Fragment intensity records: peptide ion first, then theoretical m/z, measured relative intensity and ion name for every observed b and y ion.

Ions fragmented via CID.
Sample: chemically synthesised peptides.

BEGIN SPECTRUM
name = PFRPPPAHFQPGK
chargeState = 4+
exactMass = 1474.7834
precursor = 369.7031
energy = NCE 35
m/z	rel_int	label
147.11	4	y1
201.12	2	b3++
204.13	4	y2
245.13	1	b2
249.64	4	b4++
288.66	13	y5++
298.17	3	b5++
301.19	47	y3
346.70	3	b6++
349.86	4	b9+++
357.19	6	y6++
359.19	7	y10+++
382.22	9	b7++
392.71	43	y7++
401.23	4	b3
411.23	13	y11+++
424.89	2	b11+++
429.25	3	y4
441.24	10	y8++
443.90	5	b12+++
450.75	32	b8++
460.25	100	y12+++
489.76	6	y9++
524.28	15	b9++
538.29	5	y10++
576.31	7	y5
588.31	41	b10++
763.42	7	b7
END SPECTRUM

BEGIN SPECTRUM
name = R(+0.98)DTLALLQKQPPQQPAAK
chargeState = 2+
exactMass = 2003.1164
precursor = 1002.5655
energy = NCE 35
m/z	rel_int	label
386.24	10	y4
514.30	4	y5
610.84	1	y11++
642.36	1	y6
667.38	1	y12++
723.92	3	y13++
739.41	6	y7
759.44	1	y14++
784.46	2	b7
815.99	2	y15++
836.46	100	y8
866.51	33	y16++
893.99	1	b16++
912.51	3	b8
924.02	62	y17++
929.51	4	b17++
964.52	12	y9
1040.61	3	b9
1092.62	18	y10
1168.67	27	b10
1220.67	14	y11
1265.72	1	b11
1333.76	15	y12
1446.84	7	y13
1490.83	2	b13
1517.88	4	y14
1618.89	5	b14
END SPECTRUM

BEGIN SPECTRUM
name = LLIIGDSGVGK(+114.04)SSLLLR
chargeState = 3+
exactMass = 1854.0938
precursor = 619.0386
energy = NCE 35
m/z	rel_int	label
227.18	10	b2
288.20	1	y2
340.26	9	b3
401.29	2	y3
453.34	5	b4
465.79	1	y7++
494.30	4	y8++
510.36	1	b5
514.37	2	y4
543.84	13	y9++
572.35	2	y10++
584.34	3	b11++
601.40	5	y5
673.38	2	y12++
688.44	4	y6
701.89	47	y13++
758.43	30	y14++
769.45	1	b8
784.46	1	b15++
814.97	100	y15++
868.51	2	b9
871.51	3	y16++
END SPECTRUM

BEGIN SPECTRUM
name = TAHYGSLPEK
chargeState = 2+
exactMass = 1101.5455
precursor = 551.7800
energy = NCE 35
m/z	rel_int	label
310.15	9	b3
373.21	10	y3
465.74	100	y8++
473.21	7	b4
486.29	2	y4
501.26	5	y9++
530.24	12	b5
573.32	2	y5
617.27	1	b6
630.35	19	y6
730.35	7	b7
793.41	23	y7
930.47	4	y8
956.45	4	b9
END SPECTRUM

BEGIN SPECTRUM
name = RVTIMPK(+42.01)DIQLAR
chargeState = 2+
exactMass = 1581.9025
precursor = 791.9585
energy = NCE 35
m/z	rel_int	label
246.16	1	y2
357.22	1	b3
359.24	2	y3
470.31	4	b4
487.30	2	y4
491.79	2	y8++
548.81	2	b9++
557.31	3	y9++
600.38	97	y5
601.35	32	b5
612.84	2	b10++
613.85	2	y10++
664.37	1	y11++
669.38	5	b11++
698.40	7	b6
713.91	1	y12++
715.41	5	y6
868.51	6	b7
885.52	3	y7
982.57	16	y8
983.53	100	b8
1096.62	5	b9
1113.61	8	y9
1224.68	7	b10
1226.69	3	y10
1327.74	8	y11
1337.76	4	b11
1408.80	15	b12
1426.81	9	y12
END SPECTRUM